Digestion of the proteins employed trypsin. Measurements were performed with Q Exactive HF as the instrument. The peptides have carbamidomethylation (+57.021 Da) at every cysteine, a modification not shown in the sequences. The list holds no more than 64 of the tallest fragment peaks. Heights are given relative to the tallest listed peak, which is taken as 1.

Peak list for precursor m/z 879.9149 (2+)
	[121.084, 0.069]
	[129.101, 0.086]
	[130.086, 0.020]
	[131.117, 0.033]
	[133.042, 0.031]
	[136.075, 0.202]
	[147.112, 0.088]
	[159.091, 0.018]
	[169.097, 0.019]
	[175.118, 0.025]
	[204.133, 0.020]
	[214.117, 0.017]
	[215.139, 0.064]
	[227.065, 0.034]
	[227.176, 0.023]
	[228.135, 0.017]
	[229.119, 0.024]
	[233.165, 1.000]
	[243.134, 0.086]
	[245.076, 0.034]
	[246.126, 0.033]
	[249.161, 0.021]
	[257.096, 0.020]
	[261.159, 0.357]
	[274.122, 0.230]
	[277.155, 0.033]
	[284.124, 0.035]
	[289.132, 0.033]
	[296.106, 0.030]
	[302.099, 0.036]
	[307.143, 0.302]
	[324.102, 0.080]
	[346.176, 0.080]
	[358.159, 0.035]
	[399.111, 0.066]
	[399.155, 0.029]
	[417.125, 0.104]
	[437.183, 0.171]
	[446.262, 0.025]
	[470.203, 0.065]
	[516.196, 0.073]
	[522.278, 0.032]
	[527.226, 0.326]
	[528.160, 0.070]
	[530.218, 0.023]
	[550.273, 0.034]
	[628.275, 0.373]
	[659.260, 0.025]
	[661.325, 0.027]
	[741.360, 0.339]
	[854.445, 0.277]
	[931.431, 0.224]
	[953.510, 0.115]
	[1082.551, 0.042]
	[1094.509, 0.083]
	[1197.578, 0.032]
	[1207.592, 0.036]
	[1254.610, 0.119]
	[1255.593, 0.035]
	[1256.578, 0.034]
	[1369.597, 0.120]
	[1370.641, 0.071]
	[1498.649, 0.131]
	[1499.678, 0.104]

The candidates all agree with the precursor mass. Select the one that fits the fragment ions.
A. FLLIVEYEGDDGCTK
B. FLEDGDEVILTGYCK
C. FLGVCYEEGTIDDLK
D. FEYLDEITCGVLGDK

Answer: B (FLEDGDEVILTGYCK). Compare the matched b and y ions: 3 for A, 12 for B, 3 for C and 1 for D.

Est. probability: 99%
Marked peaks: y1 at 147.112, y2 at 307.143, y3 at 470.203, y4 at 527.226, y5 at 628.275, y6 at 741.360, y7 at 854.445, y8 at 953.510, y9 at 1082.551, y10 at 1197.578, y11 at 1254.610, b2 at 261.159, y1-H2O at 129.101, y1-NH3 at 130.086, y2-H2O at 289.132, b6-H2O at 659.260, a2 at 233.165, LT internal at 215.139, ED-H2O internal at 227.065, IL internal at 227.176, EV internal at 229.119, LE internal at 243.134, ED internal at 245.076, YC-CO internal at 296.106, EDG internal at 302.099, YC internal at 324.102, LED internal at 358.159, EDGD internal at 417.125, immonium C(cam) at 133.042, immonium Y at 136.075